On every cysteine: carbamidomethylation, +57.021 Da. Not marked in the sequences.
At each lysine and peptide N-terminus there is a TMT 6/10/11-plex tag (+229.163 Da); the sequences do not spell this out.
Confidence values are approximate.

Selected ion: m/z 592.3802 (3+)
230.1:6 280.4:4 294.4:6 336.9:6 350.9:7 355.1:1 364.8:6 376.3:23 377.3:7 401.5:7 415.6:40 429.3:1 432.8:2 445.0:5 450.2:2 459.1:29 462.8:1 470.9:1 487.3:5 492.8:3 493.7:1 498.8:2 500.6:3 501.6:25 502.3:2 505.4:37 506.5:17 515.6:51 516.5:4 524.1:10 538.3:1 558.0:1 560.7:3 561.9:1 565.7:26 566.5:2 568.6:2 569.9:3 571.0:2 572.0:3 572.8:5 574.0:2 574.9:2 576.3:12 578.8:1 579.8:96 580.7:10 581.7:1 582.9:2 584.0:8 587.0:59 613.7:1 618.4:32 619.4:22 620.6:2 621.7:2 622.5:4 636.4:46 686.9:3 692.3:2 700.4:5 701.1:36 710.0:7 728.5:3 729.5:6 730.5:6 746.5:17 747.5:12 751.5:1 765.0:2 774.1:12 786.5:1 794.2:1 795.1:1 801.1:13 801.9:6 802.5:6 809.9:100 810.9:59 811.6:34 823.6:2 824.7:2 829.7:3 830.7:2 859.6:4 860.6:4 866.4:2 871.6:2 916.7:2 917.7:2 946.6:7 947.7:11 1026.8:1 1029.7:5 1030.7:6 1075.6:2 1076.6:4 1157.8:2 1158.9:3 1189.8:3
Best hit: KIESLQLEK (prob. 99%)
Elemental formula: C72[13C]12H146N15[15N]3O22 | Theoretical neutral mass: 1774.1173 Da | Precursor mass error: +0.8 ppm | Explained intensity: 41% | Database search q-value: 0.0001 | From protein: RAS guanyl-releasing protein 1 (RASGRP1, O95267) | Protein positions: 775-783 | Neutral mass: 1774.119 Da | Order not fixed by the main ion series: K1-E3
Explained peaks:
mz,ion
376.3,y1
505.4,y2
618.4,y3
746.5,y4
859.6,y5
946.6,y6
829.7,b3
415.6,b3++
916.7,b4
459.1,b4++
1029.7,b5
515.6,b5++
579.8,b6++
636.4,b7++
487.3,y2-H2O
811.6,b3-H2O
377.3,y1 isotope
830.7,b3 isotope

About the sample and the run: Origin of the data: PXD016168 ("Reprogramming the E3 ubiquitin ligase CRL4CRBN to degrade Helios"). The sample is from Homo sapiens. The sample: run type: fraction series; strain: Jurkat; material: cells; health: T-cell acute lymphoblastic leukemia cell line; time: 4 hours; tmt channels: vehicle (DMSO) x3, ALV1 1 µM, ALV2 1 µM; fraction: 14. For digestion, trypsin was used. Run on Orbitrap Fusion Lumos, fragmented with CID. The fragment scans are low resolution (about ±0.5 m/z).